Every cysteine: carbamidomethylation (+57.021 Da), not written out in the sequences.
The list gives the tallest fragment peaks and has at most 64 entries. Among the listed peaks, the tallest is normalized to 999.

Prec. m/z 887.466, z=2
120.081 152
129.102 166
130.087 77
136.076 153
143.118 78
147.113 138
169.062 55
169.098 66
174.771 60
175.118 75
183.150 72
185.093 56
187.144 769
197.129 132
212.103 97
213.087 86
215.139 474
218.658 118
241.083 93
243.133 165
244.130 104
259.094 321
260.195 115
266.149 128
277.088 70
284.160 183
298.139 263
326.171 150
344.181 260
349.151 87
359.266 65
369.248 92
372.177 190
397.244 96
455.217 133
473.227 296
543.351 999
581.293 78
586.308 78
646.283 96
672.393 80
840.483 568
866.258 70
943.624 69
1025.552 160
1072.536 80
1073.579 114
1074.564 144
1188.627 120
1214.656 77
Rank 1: TLEEIYGQPAEPSVLK [confident]
Modifications: none | Calculated monoisotopic mass: 1772.9196 Da | Backbone bonds with an ion: 11 of 15 | Protein match: Pyridoxamine 5'-phosphate oxidase (PMI1238, B4ETW8) | Organism: Proteus mirabilis | Precursor neutral mass: 1772.917 Da | Order not shown by the fragments: T1-L2, G7-Q8, P9-A10, P12-S13
Annotated peaks: 543.351 is y5 | 187.144 is a2 | 840.483 is y8 | 215.139 is b2 | 259.094 is internal EE | 473.227 is b4 | 298.139 is internal PAE | 344.181 is b3 | 372.177 is internal LEE | 284.160 is internal PSV | 129.102 is y1-H2O | 243.133 is internal LE | 1025.552 is y10 | 136.076 is imm Y | 326.171 is b3-H2O | 147.113 is y1 | 455.217 is b4-H2O | 197.129 is b2-H2O | 266.149 is internal PSV-H2O | 1188.627 is y11 | 260.195 is y2 | 397.244 is internal PSVL | 241.083 is internal EE-H2O | 349.151 is internal YGQ | 672.393 is y6 | 581.293 is internal PAEPSV | 586.308 is b5 | 130.087 is y1-NH3 | 169.098 is internal PA | 359.266 is y3 | 185.093 is internal PS

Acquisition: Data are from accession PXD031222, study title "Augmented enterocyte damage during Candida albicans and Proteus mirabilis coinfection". Organisms in this study: Candida albicans and Proteus mirabilis HI4320. Recorded for this sample: strain: HI4320; medium: KBM cell culture medium; treatment: none (unconditioned medium); time: 5 h. The peptides come from proteins digested with trypsin. The instrument used was Q Exactive HF.